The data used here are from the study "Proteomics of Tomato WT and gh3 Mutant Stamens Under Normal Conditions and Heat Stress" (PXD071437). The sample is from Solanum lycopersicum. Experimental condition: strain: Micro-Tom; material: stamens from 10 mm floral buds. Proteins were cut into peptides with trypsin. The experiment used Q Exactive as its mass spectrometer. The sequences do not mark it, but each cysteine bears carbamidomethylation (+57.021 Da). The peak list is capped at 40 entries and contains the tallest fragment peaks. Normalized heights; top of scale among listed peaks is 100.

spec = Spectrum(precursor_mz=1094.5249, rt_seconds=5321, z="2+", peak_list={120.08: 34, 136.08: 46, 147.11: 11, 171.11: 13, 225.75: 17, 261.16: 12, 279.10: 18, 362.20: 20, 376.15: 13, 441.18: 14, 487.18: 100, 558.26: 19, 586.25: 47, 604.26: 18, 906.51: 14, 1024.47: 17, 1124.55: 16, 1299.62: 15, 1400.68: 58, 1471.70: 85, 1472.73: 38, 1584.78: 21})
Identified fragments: 147.11 (y1), 362.20 (y4), 906.51 (y9), 1299.62 (y12), 1400.68 (y13), 1471.70 (y14), 1584.78 (y15), 604.26 (b5), 487.18 (b4-18), 586.25 (b5-18), 279.10 (int YD), 376.15 (int PYD), 120.08 (imm. F), 136.08 (imm. Y)
Candidate sequences:
- EPYDVIATDYDNFALVSGAK [90%]
Modified residues: none
Monoisotopic mass: 2187.0372 Da
Precursor mass error: -0.9 ppm
Share of listed intensity explained: 77%
Backbone bonds with an ion: 7 of 19
Source protein: Lipocalin/cytosolic fatty-acid binding domain-containing protein (LOC101260607, A0A3Q7J1C7)